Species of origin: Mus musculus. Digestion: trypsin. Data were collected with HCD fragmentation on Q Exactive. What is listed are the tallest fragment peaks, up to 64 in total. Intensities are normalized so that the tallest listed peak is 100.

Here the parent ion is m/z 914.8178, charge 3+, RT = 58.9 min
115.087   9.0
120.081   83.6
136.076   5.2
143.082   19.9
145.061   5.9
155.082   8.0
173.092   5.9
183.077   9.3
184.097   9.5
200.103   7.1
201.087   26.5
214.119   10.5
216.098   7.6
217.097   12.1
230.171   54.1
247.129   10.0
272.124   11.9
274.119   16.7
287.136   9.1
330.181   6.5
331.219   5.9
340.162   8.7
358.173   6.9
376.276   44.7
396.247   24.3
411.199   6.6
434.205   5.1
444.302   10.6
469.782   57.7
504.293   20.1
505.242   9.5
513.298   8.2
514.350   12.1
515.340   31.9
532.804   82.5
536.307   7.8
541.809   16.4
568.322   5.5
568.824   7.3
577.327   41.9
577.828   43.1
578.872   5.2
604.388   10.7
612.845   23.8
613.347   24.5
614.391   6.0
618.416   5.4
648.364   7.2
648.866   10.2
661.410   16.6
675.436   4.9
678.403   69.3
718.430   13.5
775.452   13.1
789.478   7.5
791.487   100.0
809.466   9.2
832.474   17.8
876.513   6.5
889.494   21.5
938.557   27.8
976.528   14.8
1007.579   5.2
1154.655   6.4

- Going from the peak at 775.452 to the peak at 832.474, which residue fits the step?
  A gap of 57.022 fits glycine (G), residue mass 57.021.

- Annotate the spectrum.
  - y1+, 376.276
- y2+, 604.388
- y3+, 661.410
- y4+, 718.430
- y5+, 775.452
- y6+, 832.474
- y7+, 889.494
- y8+, 976.528
- b1+, 331.219
- b2+, 444.302
- b3+, 515.340
- b4+, 678.403
- b5+, 791.487
- b6+, 938.557
- b7-H2O+, 1007.579
- int. AA-CO, 115.087
- int. AA, 143.082
- int. SG, 145.061
- int. AE-CO, 173.092
- int. AE-H2O, 183.077
- int. GAA, 200.103
- int. AE, 201.087
- int. AAA, 214.119
- int. SGA, 216.098
- int. AAE, 272.124
- int. SGAA, 287.136
- imm F, 120.081
- imm Y, 136.076
- whole tag, 230.171

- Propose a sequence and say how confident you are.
  [TMT6plex]-TLAYLFSGAAAAAEAESGGGGGK[Succinyl]K[TMT6plex]
Probability correct: 90%

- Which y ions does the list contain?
  y1, y2, y3, y4, y5, y6, y7 and y8.

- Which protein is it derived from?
  Myosin-1 (Myh1, Q5SX40), residues 619 to 642.

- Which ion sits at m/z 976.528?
  The peak at m/z 976.528 is assigned to y8+, which represents the last 8 residues (SGGGGGKK), charge 1+.